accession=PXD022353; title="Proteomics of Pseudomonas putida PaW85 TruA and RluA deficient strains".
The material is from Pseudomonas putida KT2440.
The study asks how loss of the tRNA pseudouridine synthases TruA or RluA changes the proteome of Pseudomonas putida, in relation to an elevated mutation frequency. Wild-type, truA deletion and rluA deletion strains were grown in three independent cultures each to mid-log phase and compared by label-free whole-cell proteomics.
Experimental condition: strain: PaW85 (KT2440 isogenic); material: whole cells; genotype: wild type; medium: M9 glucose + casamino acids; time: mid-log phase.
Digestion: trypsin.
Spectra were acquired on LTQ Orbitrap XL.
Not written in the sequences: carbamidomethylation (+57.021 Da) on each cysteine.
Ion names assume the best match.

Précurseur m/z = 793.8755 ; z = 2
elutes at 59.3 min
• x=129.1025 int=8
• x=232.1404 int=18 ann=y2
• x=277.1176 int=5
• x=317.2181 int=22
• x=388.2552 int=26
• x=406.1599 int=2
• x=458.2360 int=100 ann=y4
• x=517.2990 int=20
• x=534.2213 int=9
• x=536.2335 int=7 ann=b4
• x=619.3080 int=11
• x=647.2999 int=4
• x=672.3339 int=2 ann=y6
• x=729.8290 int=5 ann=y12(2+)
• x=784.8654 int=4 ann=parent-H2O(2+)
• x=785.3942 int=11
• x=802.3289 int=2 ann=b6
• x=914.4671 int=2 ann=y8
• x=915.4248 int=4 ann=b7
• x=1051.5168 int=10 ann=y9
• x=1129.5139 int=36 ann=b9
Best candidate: KYEDHEIVDPEGR [0.99]
PTMs: none | Elemental formula: C68H103N19O25 | Calculated monoisotopic mass: 1585.7372 Da | Mass error: -0.5 ppm | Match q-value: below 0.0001 | Organism: Pseudomonas putida